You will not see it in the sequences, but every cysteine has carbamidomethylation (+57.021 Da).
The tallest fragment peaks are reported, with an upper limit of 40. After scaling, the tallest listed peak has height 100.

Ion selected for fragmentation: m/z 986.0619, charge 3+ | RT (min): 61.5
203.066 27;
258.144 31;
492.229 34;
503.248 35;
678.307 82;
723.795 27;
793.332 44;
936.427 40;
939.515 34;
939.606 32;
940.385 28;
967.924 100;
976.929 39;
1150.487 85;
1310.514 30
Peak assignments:
| m/z | ion |
|---|---|
| 492.229 | y4 |
| 678.307 | y5 |
| 793.332 | y6 |
| 1150.487 | y9 |
| 1310.514 | y10 |
| 203.066 | b2 |
| 723.795 | b13²⁺ |
| 258.144 | y2-H2O |
Candidate sequences:
- DSSDLQSSHCTLDEACEDLDWDTEK (90%)
Modified residues: only the fixed ones
Chemical formula: C118H178N32O53S2
Calculated mass: 2955.1658 Da
Bond coverage: 7 of 24
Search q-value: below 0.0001
Protein's organism: Mus musculus
Measured neutral mass: 2955.164 Da

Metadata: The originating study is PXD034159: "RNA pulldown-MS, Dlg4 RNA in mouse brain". Taxonomy: Mus musculus. Conditions of this sample: material: brain lysate; extract: RNA pulldown eluate (biotin elution). Cleavage enzyme: trypsin. Spectra from Q Exactive HF.